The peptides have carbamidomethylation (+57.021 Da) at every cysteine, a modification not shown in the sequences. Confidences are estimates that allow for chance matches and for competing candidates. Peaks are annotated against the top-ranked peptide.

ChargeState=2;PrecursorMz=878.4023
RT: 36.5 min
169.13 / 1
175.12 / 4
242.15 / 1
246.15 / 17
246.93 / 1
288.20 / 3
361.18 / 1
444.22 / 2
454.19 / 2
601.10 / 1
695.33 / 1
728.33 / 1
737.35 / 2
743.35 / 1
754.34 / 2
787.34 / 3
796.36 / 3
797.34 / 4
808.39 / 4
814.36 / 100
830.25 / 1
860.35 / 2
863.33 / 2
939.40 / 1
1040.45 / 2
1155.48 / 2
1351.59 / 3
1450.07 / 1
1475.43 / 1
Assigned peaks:
* 175.12 = y1 +R
* 288.20 = y2 +L
* 695.33 = y5 +YED
* 939.40 = y7 +ED
* 1040.45 = y8 +T
* 1155.48 = y9 +D
* 1351.59 = y11 +PV
* 814.36 = y13 2+ +IY
* 242.15 = b3 +AGI
Leading candidate: AGIYPVDTEDYEDLR - 0.99
Formula: C77H114N18O29 | Calculated mass: 1754.7999 Da | Precursor error: -5.6 ppm | Intensity explained: 69% | Precursor neutral mass: 1754.790 Da | Termini: one end was not made by the enzyme | Stretches of unproven order: A1-G2, P5-V6, E9-D10, Y11-D13

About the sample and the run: The analysed material came from Flavobacterium johnsoniae UW101. Experimental condition: strain: UW101; material: soluble fraction; extract: SDS-PAGE gel bands, trypsin digest. Proteins were proteolysed with trypsin. These spectra were measured on Orbitrap Fusion Lumos.